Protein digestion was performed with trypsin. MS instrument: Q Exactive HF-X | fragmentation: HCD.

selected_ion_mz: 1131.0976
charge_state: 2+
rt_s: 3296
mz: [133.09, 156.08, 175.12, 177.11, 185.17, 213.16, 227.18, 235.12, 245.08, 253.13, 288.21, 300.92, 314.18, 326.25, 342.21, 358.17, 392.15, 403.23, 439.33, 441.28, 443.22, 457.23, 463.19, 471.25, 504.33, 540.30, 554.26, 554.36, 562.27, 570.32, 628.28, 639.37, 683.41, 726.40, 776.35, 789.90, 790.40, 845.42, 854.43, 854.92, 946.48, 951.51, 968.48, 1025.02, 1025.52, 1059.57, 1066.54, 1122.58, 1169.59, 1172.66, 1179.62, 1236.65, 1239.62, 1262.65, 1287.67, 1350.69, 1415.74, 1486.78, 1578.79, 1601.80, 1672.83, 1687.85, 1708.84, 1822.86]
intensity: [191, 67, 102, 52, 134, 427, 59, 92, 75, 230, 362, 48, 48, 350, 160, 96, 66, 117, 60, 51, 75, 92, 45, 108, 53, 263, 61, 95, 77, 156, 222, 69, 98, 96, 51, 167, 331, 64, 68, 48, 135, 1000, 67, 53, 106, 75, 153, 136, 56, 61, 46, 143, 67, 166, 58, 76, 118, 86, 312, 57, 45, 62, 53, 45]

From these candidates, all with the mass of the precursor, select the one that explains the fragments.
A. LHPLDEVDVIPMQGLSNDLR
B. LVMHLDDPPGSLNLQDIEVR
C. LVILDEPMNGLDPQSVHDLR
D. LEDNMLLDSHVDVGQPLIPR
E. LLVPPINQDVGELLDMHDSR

Pick C, LVILDEPMNGLDPQSVHDLR.

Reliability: confident, 99%
Ion assignments:
951.51 y8
213.16 b2
288.21 y2
326.25 b3
1578.79 y14
540.30 y4
628.28 PMNGLD internal
789.90 y14^2+
342.21 ILD internal
1066.54 y9
1236.65 y11
1122.58 parent-NH3^2+
185.17 a2
403.23 y3
471.25 ILDE internal
1025.52 y18^2+ iso1
175.12 y1
683.41 b6
358.17 LDE internal
726.40 y6
554.36 b5
1350.69 y12
245.08 DE internal
639.37 y5
968.48 y17^2+
845.42 y15-H2O^2+
439.33 b4
227.18 IL internal
1025.02 y18^2+
441.28 VILD internal
1179.62 y10
1822.86 y16